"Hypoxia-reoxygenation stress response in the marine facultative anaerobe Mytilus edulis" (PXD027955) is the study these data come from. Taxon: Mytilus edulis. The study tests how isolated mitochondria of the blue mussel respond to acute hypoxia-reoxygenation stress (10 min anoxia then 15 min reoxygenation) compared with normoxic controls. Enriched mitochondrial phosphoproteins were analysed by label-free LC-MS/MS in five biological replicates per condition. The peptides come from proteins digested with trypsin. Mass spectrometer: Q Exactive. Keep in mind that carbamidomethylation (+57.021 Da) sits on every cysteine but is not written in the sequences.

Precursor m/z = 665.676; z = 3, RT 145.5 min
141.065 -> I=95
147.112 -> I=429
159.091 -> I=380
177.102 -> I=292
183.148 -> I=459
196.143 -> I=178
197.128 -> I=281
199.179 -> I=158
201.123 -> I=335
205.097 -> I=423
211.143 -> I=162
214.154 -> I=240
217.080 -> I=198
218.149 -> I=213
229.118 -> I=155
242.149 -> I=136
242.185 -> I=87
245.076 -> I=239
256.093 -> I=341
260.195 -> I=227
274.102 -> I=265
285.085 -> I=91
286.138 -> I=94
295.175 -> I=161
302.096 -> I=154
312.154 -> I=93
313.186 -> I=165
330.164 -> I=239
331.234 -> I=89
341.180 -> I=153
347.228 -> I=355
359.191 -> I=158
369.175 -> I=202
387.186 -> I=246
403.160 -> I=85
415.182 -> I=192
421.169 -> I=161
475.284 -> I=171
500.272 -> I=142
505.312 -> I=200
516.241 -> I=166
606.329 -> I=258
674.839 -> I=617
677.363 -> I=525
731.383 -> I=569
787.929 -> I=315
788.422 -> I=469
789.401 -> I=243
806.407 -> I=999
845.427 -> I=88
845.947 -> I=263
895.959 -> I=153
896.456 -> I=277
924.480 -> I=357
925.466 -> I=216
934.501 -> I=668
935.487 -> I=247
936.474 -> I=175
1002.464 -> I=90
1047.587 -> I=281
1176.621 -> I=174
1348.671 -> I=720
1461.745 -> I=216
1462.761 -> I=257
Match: no peptide assigned
Neutral mass: 1994.006 Da